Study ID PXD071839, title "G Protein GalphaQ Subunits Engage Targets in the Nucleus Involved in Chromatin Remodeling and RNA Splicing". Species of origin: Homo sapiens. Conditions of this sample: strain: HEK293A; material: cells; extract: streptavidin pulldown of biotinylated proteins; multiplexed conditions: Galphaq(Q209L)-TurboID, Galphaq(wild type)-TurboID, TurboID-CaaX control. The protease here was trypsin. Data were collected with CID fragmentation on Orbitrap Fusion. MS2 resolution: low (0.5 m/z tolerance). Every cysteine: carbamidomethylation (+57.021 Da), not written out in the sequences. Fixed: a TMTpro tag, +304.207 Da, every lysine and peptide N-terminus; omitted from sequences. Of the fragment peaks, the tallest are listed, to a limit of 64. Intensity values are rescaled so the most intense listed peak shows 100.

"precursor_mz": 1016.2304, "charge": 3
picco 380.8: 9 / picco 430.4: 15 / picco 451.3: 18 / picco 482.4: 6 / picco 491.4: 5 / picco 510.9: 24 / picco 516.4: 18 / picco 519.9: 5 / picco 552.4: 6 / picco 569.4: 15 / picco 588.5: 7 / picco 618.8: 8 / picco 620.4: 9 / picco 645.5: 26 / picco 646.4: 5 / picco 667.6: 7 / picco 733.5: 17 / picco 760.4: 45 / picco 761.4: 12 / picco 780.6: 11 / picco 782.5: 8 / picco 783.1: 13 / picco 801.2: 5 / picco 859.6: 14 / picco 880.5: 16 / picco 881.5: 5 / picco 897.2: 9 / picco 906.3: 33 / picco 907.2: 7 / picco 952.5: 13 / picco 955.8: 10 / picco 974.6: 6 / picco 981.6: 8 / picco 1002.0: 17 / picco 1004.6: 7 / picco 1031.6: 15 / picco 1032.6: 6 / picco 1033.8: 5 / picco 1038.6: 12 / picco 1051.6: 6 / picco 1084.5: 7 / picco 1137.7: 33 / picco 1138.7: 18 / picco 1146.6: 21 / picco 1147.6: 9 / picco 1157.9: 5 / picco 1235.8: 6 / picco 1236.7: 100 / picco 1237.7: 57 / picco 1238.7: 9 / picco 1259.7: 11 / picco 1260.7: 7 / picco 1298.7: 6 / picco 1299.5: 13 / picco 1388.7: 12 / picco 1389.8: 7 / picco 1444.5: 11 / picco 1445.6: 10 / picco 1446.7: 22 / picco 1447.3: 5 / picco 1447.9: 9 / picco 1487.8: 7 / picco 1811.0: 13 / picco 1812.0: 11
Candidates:
1. GEELFTGVVPILVELDGDVN[Deamidated]GHK (98%)
Modifications: deamidation on N20 | Calculated mass: 3045.6520 Da | Bond coverage: 20 of 22 | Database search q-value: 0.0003 | Source protein: Green fluorescent protein (GFP, P42212) | Protein's organism: Aequorea victoria | Stretches of unproven order: G1-E2, P10-I11
Peaks accounted for:
y1 451.3
y2 588.5
y3 645.5
y4 760.4
y4^2 380.8
y5 859.6
y5^2 430.4
y6 974.6
y7 1031.6
y7^2 516.4
y8 1146.6
y9 1259.7
y10 1388.7
y11 1487.8
y12^2 801.2
y14 1811.0
y14^2 906.3
y15^2 955.8
y19^2 1157.9
b2 491.4
b3 620.4
b4 733.5
b5 880.5
b6 981.6
b7 1038.6
b7^2 519.9
b8 1137.7
b8^2 569.4
b9 1236.7
b12^2 780.6
b22^2 1298.7
y14-H2O^2 897.2
y3 isotope 646.4
y4 isotope 761.4
b5 isotope 881.5
y7 isotope 1032.6
b8 isotope 1138.7
y8 isotope 1147.6
b9 isotope 1237.7
y9 isotope 1260.7
y10 isotope 1389.8
y14 isotope 1812.0